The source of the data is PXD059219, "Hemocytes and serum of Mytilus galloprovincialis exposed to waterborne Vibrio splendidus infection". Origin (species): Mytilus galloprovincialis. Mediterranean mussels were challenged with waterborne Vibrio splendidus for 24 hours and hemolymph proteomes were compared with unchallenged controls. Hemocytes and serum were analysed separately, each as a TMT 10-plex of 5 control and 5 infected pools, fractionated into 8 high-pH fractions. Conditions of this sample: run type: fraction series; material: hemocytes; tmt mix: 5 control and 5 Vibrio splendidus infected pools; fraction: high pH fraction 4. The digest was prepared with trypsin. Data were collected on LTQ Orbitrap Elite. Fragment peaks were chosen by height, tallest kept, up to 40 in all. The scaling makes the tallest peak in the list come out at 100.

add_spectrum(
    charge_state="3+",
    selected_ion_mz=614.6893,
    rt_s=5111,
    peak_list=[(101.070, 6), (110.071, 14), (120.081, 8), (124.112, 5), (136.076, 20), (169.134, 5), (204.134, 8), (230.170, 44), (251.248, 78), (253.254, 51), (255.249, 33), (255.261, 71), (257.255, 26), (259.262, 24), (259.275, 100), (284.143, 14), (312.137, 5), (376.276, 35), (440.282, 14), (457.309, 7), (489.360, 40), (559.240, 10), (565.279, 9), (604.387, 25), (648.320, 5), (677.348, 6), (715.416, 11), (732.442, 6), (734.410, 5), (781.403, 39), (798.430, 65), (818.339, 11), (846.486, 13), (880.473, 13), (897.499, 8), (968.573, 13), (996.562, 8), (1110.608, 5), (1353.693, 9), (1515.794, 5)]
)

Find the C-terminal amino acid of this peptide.
It is lysine (K).

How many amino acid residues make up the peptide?
It has 12 residues.

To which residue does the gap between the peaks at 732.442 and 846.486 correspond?
With a residue mass of 114.043, asparagine (N) matches the gap of 114.044.

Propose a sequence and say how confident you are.
[+229.1629]-ARPEDVVNQDLK[+229.1629]
Match probability: 0.99

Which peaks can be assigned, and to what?
imm. Q = 101.070; cleaved tag = 230.170; y1 = 376.276; b2-NH3 = 440.282; b2 = 457.309; y2 = 489.360; y3 = 604.387; b10(2+) = 677.348; y4-NH3 = 715.416; y4 = 732.442; b5-NH3 = 781.403; b5 = 798.430; y5 = 846.486; b6-NH3 = 880.473; b6 = 897.499; a7 = 968.573; b7 = 996.562; b8 = 1110.608; b10 = 1353.693

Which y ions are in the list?
y1, y2, y3, y4 and y5.

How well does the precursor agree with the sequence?
Expected m/z 614.6877; deviation +2.6 ppm.

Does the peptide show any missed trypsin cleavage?
There are none.